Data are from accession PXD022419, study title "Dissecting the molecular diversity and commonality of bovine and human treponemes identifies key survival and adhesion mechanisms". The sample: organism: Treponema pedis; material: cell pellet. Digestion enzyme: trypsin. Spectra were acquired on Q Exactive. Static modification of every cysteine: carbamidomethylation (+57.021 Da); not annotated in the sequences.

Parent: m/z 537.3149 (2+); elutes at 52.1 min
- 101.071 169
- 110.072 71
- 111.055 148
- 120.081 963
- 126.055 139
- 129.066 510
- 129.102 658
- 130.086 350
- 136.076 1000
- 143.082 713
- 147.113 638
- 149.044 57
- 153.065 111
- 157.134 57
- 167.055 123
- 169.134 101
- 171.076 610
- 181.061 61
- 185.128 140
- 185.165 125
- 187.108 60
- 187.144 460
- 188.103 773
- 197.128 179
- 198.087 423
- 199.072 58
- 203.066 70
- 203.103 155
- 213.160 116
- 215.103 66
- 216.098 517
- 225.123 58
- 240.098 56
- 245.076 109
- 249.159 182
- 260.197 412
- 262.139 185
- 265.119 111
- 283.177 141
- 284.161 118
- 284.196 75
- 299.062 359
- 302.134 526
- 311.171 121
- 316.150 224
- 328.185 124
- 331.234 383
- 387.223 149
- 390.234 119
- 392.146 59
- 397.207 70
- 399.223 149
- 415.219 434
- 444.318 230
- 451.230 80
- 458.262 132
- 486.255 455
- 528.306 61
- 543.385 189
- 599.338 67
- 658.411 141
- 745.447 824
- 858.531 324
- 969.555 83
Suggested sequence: NTLSDVLALK
Conf.: confident, 99%
Lower-ranked matches: -
Chemical formula: C47H84N12O16; Theoretical neutral mass: 1072.6128 Da; Intensity explained: 47%; Cleavages seen: 8 of 9; Protein match: Inosine 5-monophosphate dehydrogenase (guaB, S6A7W8); Residues the ladder does not order: N1-T2
Interpreted peaks: 129.102 (y1-H2O); 130.086 (y1-NH3); 147.113 (y1); 188.103 (a2); 198.087 (b2-H2O); 199.072 (b2-NH3); 216.098 (b2); 260.197 (y2); 284.196 (internal-VLA); 302.134 (internal-SDV); 311.171 (b3-H2O); 316.150 (internal-LSD); 328.185 (internal-DVL); 331.234 (y3); 399.223 (internal-DVLA); 415.219 (internal-LSDV); 444.318 (y4); 528.306 (prec-H2O²⁺); 543.385 (y5); 658.411 (y6); 745.447 (y7); 858.531 (y8)